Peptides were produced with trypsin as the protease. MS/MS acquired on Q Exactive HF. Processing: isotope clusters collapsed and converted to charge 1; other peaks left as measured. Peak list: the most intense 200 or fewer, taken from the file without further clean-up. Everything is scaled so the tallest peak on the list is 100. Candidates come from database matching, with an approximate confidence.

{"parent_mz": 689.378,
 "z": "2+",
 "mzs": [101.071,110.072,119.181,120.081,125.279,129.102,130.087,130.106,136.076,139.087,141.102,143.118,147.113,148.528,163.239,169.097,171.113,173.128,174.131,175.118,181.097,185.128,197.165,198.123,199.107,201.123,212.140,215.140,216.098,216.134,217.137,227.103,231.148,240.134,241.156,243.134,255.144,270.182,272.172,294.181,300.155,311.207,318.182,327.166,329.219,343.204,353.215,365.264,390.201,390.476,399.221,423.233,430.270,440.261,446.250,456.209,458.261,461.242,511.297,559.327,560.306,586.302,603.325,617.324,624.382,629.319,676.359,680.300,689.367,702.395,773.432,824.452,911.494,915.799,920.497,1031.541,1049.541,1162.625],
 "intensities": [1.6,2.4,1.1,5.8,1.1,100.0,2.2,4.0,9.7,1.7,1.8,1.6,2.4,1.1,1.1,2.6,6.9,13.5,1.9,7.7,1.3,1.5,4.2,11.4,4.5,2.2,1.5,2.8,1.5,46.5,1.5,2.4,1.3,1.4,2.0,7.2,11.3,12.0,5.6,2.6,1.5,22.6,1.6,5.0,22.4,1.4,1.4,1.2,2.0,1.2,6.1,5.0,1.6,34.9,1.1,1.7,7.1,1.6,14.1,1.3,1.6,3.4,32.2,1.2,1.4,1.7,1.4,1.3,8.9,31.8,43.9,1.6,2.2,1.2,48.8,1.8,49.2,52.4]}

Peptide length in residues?
It has 12 residues.

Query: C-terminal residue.
The residue is arginine (R).

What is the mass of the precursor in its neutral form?
It is 1376.741 Da, since (m/z − 1.00728) × 2 gives that value.

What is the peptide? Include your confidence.
SKLEFAVYPAPR
Confidence: 99%

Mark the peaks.
120.081: Imm-F, 136.076: Imm-Y, 141.102: int PA-28, 143.118: int AV-28, 169.097: int PA, 171.113: int AV, 175.118: y1, 198.123: b2-18, 199.107: b2-17, 215.140: int LE-28, 216.134: b2, 217.137: b2 13C, 243.134: int LE, 255.144: y2-17, 272.172: y2, 311.207: b3-18, 318.182: int FAV, 329.219: b3, 390.201: int LEF, 423.233: y4-17, 440.261: y4, 458.261: b4, 461.242: b8-17(2+), 586.302: y5-17, 603.325: y5, 676.359: b6, 702.395: y6, 773.432: y7, 920.497: y8, 1031.541: y9-18, 1049.541: y9, 1162.625: y10